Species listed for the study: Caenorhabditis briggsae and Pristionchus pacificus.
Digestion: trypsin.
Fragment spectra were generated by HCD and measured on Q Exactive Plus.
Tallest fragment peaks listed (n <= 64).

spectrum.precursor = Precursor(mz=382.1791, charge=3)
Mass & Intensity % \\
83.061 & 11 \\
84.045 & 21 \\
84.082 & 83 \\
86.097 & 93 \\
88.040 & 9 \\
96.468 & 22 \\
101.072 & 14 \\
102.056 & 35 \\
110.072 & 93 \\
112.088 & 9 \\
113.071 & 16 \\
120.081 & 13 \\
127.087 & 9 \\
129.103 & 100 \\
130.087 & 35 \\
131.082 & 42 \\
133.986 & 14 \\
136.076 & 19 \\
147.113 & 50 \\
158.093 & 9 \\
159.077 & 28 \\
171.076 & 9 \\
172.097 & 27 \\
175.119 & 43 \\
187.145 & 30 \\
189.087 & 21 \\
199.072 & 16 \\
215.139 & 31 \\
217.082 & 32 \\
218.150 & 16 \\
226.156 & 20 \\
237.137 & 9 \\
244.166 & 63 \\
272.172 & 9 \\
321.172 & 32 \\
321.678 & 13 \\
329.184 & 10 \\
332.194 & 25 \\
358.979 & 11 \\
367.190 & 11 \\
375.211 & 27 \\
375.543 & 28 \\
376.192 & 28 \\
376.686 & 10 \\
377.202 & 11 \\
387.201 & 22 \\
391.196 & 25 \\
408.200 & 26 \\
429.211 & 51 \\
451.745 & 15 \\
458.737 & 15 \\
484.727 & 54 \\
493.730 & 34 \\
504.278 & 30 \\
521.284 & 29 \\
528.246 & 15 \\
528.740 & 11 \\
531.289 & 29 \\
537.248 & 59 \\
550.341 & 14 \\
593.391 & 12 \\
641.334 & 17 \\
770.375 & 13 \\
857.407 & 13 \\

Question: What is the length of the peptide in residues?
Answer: 10 residues long.

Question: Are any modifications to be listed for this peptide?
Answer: None to report.

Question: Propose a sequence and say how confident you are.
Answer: ASESEHLSER
Estimated confidence: 0.99
Competing matches: none in contention

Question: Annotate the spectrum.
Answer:
imm(E-H2O)	84.045
imm(L/I)	86.097
imm(E)	102.056
imm(H)	110.072
imm(R-NH3)	112.088
a2	131.082
y1-NH3	158.093
b2	159.077
y1	175.119
y5^2	321.172
y6-H2O^2	376.686
y3	391.196
y7^2	429.211
y8-H2O^2	484.727
y8^2	493.730
y4	504.278
y9-H2O^2	528.246
y9-NH3^2	528.740
y9^2	537.248
y5	641.334
y6	770.375
y7	857.407

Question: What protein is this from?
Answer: RING-type E3 ubiquitin transferase (WBGene00118440, A0A8R1YKR8, Pristionchus pacificus), residues 79 to 88.

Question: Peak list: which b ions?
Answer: b2.

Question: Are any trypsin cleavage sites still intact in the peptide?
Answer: The peptide contains none.